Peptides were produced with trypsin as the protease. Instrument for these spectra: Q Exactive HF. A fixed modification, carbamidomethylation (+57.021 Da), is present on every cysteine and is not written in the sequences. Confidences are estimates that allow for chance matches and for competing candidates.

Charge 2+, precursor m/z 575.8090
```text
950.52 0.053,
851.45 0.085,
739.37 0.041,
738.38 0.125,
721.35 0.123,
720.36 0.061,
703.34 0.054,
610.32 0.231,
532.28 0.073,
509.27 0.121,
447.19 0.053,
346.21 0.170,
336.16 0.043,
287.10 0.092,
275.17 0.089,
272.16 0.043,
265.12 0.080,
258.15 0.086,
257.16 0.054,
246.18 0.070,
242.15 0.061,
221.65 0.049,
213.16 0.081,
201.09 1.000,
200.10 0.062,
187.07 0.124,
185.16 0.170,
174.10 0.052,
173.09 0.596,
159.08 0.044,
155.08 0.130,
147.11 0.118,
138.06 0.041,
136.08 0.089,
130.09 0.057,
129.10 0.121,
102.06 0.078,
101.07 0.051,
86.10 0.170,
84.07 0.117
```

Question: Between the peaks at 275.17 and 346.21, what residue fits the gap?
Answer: Taking the difference yields 71.04, in agreement with alanine (A), residue mass 71.04.

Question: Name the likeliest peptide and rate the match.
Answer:
1) AEVLQTYAQK (prob. 99%)

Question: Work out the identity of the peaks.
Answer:
86.10,L/I immonium
101.07,Q immonium
102.06,E immonium
129.10,y1-18
130.09,y1-17
136.08,Y immonium
147.11,y1
173.09,a2
185.16,internal-VL-28
200.10,internal-AQ
201.09,b2
213.16,internal-VL
242.15,internal-LQ
257.16,y2-18
258.15,y2-17
265.12,internal-TY
272.16,a3
275.17,y2
336.16,internal-TYA
346.21,y3
509.27,y4
610.32,y5
720.36,y6-18
721.35,y6-17
738.38,y6
851.45,y7
950.52,y8

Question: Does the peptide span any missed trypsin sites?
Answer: No site was missed.